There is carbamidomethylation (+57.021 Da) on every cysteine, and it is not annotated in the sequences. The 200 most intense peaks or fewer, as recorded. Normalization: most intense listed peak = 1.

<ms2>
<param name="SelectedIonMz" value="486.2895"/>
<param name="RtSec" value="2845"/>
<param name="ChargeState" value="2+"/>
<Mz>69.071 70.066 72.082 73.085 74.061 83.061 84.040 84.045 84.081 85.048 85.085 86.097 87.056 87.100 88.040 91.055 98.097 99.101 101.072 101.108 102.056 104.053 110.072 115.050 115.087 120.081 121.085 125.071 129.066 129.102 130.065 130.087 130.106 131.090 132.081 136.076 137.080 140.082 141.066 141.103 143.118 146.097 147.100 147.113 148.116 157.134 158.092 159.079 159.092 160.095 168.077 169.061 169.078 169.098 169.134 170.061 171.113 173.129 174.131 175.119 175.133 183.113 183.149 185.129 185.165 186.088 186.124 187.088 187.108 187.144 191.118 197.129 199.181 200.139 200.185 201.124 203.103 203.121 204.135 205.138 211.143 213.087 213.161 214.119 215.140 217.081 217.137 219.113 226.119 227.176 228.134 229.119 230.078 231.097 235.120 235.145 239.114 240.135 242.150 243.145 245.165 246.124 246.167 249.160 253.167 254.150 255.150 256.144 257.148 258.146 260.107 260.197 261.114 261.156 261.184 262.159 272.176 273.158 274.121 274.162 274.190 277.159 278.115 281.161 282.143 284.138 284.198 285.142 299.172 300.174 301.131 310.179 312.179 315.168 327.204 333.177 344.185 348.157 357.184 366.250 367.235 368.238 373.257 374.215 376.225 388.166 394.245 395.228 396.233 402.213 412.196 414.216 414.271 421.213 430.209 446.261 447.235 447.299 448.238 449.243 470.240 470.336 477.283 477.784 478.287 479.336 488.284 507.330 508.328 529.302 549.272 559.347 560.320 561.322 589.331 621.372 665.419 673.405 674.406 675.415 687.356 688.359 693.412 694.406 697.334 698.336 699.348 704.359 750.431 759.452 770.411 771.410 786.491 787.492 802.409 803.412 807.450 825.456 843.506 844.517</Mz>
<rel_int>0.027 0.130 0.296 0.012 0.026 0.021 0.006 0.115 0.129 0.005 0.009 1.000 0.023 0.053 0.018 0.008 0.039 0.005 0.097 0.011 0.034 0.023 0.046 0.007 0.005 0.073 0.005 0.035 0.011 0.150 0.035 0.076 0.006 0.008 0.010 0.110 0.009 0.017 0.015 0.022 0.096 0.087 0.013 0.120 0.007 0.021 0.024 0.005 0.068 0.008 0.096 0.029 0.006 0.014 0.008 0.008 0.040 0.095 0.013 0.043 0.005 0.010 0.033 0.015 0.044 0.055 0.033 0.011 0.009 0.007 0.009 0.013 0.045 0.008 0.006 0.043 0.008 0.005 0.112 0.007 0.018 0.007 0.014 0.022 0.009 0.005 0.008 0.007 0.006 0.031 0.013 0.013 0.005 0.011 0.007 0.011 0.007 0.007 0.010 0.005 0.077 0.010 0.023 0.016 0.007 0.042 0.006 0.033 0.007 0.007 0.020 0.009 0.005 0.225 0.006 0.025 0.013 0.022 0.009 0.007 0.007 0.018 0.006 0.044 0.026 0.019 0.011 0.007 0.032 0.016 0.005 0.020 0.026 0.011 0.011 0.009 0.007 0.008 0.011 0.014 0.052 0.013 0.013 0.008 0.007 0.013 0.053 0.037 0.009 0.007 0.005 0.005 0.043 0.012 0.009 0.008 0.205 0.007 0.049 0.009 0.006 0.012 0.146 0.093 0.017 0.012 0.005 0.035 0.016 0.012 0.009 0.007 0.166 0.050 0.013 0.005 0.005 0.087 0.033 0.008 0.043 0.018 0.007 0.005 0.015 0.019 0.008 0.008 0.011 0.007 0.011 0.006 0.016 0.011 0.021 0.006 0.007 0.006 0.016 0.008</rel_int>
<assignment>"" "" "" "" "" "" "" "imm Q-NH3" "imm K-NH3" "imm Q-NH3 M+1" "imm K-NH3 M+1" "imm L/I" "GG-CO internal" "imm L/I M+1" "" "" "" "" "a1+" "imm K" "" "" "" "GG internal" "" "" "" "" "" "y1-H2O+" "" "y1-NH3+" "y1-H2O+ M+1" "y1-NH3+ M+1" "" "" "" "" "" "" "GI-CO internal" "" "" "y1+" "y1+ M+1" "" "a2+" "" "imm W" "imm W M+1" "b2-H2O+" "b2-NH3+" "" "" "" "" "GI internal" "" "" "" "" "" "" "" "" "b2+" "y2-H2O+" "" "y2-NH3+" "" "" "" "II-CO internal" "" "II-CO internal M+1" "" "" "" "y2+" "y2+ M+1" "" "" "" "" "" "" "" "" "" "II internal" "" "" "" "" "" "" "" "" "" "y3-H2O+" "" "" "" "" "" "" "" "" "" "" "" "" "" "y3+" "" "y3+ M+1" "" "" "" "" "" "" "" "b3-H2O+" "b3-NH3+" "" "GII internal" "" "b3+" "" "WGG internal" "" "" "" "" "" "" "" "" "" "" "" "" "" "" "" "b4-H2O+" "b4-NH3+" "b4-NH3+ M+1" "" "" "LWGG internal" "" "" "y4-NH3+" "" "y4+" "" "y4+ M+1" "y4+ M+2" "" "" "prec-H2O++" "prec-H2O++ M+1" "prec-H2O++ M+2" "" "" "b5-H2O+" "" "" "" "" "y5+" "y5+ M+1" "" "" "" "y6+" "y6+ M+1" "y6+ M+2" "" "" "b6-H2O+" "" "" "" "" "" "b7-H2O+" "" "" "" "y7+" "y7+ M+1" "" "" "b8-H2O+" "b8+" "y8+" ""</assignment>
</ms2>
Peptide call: QGIILWGGK - 0.99
Chemical formula: C46H74N12O11
Precursor mass error: +4.6 ppm
Explained intensity: 59%
Precursor neutral mass: 970.564 Da
Order not shown by the fragments: none

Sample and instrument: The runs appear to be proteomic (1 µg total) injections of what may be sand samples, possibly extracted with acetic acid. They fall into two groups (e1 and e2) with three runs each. The digesting enzyme was trypsin. Frag. method: HCD.